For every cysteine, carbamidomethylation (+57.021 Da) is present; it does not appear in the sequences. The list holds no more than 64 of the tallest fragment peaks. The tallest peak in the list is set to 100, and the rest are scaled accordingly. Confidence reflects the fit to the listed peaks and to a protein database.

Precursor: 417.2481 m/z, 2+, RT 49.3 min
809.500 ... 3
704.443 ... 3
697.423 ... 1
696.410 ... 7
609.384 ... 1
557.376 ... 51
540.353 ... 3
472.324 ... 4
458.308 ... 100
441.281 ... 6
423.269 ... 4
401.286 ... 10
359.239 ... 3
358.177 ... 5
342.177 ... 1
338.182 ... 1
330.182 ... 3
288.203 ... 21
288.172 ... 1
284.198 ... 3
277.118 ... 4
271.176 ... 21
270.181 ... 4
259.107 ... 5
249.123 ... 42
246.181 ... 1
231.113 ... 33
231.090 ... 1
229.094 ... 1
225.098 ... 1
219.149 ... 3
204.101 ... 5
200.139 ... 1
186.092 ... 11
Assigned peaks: y2+ 288.203, y3+ 401.286, y4+ 458.308, y5+ 557.376, y6+ 704.443, b2+ 277.118, y2-NH3+ 271.176, y4-NH3+ 441.281, y5-NH3+ 540.353, b2-H2O+ 259.107, b3-H2O+ 358.177, a2+ 249.123, internal-VGI 270.181, internal-GIL 284.198
Proposed peptide: EFVGILR, 0.99
Error: +1.1 ppm | Cleavages seen: 5 of 6 | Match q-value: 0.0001 | Residues the ladder does not order: L6-R7

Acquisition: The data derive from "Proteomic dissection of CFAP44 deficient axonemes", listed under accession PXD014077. The biological material was derived from Leishmania mexicana MHOM/GT/2001/U1103. Sample conditions: strain: MHOM/GT/2001/U1103 Cas9 T7; material: flagellar skeletons (axonemes) of promastigotes; genotype: parental (Cas9 T7); extract: detergent- and salt-insoluble flagellar skeleton fraction. The peptides result from digestion with trypsin. Acquisition: HCD on Q Exactive.